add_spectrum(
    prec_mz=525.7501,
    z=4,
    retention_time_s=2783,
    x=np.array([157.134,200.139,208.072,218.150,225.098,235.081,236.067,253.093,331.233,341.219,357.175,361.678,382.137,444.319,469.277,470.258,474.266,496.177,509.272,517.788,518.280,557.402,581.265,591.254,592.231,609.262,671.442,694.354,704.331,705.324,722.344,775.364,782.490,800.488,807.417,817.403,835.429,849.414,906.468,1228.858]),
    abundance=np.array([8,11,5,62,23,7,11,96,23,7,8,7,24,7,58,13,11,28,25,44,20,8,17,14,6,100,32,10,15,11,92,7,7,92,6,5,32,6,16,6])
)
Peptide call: DHENIIIAKMDSTANEVEA - fairly confident, 90%
Modified residues: none; Precursor error: -6.1 ppm; Share of listed intensity explained: 62%; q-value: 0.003; From protein: Protein disulfide-isomerase (P4hb, P09103); Protein's organism: Mus musculus; Observed mass: 2098.971 Da
Peak identities:
| m/z | ion |
|---|---|
| 253.093 | b2 |
| 382.137 | b3 |
| 496.177 | b4 |
| 609.262 | b5 |
| 722.344 | b6 |
| 361.678 | b6²⁺ |
| 835.429 | b7 |
| 906.468 | b8 |
| 517.788 | b9²⁺ |
| 235.081 | b2-H2O |
| 591.254 | b5-H2O |
| 592.231 | b5-NH3 |
| 704.331 | b6-H2O |
| 705.324 | b6-NH3 |
| 509.272 | b9-NH3²⁺ |
| 225.098 | a2 |
| 581.265 | a5 |
| 694.354 | a6 |
| 200.139 | int(AK) |
| 341.219 | int(NII) |
| 357.175 | int(ENI) |
| 470.258 | int(ENII) |

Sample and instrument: The analysed material came from Mus musculus. Digestion of the proteins employed trypsin. The spectra come from Orbitrap Exploris 480, and fragmentation was by HCD.